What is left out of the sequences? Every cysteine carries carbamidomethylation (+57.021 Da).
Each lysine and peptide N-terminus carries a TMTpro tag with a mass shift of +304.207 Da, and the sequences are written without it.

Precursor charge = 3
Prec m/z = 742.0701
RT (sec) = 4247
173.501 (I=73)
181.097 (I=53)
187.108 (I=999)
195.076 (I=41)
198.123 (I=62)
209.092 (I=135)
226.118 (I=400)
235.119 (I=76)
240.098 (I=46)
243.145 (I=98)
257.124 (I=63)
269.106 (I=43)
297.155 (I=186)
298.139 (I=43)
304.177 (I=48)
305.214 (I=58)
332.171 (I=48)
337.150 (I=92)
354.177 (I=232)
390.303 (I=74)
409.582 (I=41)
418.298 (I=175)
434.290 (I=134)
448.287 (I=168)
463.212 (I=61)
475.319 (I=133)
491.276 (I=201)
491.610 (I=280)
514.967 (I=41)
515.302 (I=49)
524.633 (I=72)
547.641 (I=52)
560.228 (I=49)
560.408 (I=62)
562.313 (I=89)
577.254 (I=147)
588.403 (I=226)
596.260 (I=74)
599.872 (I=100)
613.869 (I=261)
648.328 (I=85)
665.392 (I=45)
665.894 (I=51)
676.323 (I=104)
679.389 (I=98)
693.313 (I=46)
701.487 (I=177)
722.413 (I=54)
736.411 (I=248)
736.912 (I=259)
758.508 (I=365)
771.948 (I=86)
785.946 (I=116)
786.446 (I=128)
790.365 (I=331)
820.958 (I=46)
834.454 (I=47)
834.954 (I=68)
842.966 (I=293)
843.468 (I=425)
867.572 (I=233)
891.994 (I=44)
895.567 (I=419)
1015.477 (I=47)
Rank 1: IGLLGHPPHMNVNPQQPA
Reliability: 0.99
Mods: only the fixed ones | Chemical formula: C93[13C]7H159N27[15N]2O26S | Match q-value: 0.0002 | Protein: Inositol 1,4,5-trisphosphate-gated calcium channel ITPR1 (Itpr1, P29994) | Position in protein: 2733-2750 | Neutral mass: 2223.188 Da | Stretches of unproven order: P7-H9, P14-Q16, P17-A18
Annotation:
187.11  y2
198.12  internal PQ-CO
226.12  internal PQ
235.12  internal HP
257.12  internal QQ
269.11  internal HM
297.16  y3-H2O
298.14  y3-NH3
305.21  cleaved tag
332.17  internal HPP
354.18  internal PQQ
390.30  a1
418.30  b1
448.29  b6++
463.21  internal PPHM
475.32  b2
560.41  a3
577.25  internal PPHMN
588.40  b3
613.87  b9++
676.32  internal PPHMNV
679.39  b10++
693.31  internal PHMNVN
701.49  b4
736.41  b11++
736.91  b11++ isotope
758.51  b5
785.95  b12++
786.45  b12++ isotope
834.45  b13-NH3++
834.95  b13-NH3++ isotope
842.97  b13++
843.47  b13++ isotope
867.57  a6
895.57  b6

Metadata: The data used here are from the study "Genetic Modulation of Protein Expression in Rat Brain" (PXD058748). This one is from Rattus norvegicus. The protein sample was treated with trypsin for digestion. Spectra from Orbitrap Fusion, fragmentation method HCD.